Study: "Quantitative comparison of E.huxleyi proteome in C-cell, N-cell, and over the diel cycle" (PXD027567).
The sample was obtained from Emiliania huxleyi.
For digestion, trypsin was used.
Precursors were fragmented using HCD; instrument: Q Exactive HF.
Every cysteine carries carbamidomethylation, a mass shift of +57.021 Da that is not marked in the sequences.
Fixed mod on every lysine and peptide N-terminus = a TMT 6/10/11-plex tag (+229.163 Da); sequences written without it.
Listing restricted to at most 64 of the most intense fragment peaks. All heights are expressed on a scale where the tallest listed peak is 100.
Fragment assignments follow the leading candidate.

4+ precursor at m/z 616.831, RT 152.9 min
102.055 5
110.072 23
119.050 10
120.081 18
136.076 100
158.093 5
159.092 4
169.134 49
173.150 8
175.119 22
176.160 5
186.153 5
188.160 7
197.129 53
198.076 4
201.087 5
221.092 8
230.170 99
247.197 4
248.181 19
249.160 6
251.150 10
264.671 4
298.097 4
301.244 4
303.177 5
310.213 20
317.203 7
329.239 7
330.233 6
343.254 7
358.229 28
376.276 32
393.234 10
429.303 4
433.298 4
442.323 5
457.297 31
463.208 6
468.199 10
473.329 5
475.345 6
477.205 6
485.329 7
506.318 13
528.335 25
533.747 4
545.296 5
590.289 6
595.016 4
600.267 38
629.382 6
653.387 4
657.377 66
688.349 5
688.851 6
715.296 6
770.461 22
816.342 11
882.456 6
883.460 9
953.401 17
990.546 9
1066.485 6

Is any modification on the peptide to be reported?
No modifications to list.

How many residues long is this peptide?
19 residues in total.

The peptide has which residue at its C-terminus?
Arginine (R)

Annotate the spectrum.
175.12 = y1 | 303.18 = y2 | 463.21 = y3 | 600.27 = y4 | 715.30 = y5 | 816.34 = y6 | 953.40 = y7 | 477.21 = y7++ | 1066.49 = y8 | 533.75 = y8++ | 590.29 = y9++ | 688.35 = y11++ | 358.23 = b1 | 457.30 = b2 | 528.34 = b3 | 657.38 = b4 | 770.46 = b5 | 990.55 = b7 | 158.09 = y1-NH3 | 468.20 = y7-H2O++ | 330.23 = a1 | 429.30 = a2 | 629.38 = a4 | 169.13 = internal VP-CO | 197.13 = internal VP | 201.09 = internal AE | 221.09 = internal YG | 251.15 = internal LH | 298.10 = internal HC | 310.21 = internal PVI | 102.06 = imm E | 110.07 = imm H | 136.08 = imm Y | 230.17 = cleaved tag | 688.85 = y11++ M+1

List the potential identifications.
QVAELYGVPVILHTDHCQR
Conf.: 0.99